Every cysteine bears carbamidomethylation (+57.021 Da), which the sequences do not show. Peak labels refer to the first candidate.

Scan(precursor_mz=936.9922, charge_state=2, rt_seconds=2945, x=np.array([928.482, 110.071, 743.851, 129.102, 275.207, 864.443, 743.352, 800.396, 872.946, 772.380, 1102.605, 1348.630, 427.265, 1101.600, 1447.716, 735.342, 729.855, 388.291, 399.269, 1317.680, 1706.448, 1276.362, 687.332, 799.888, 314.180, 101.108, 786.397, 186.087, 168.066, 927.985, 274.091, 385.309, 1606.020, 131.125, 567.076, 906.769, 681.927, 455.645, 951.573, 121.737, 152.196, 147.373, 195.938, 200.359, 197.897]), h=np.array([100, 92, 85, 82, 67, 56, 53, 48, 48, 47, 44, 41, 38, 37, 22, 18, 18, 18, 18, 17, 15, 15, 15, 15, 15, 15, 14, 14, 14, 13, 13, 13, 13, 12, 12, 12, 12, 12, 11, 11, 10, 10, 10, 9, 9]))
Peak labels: 275.21 y2 +KK; 388.29 y3 +I; 1101.60 y9; 1317.68 y11 +TD; 872.95 y15++; 314.18 b3 +KGQ; 427.27 b4 +I; 772.38 b7 +ETD; 1348.63 b12; 743.35 b13++ +H; 799.89 b14++ +I; 129.10 y1-H2O; 864.44 y15-NH3++; 101.11 a1; 399.27 a4; 927.99 p-H2O++; 928.48 p-NH3++; 186.09 internal GQ; 110.07 H immonium; 743.85 b13++ 13C; 1102.61 y9 13C
Candidates, best first:
  KGQIETDGEYLNHIKK: 0.99
Mods: none | Elemental formula: C82H133N23O27 | Mass error: -2.3 ppm | Share of listed intensity explained: 72% | Backbone bonds with an ion: 8 of 15 | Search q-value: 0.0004 | Protein match: Transcobalamin 1 (TCN1, A0A9L0T6I6) | Location: 208-223 | Taxon: Equus caballus | Order taken from the database: G2-Q3, T6-D7, G8-N12

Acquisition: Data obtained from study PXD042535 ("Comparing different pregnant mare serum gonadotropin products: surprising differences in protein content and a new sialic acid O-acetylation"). Sample origin: Equus caballus. The peptides come from proteins digested with trypsin. The experiment used Q Exactive as its mass spectrometer.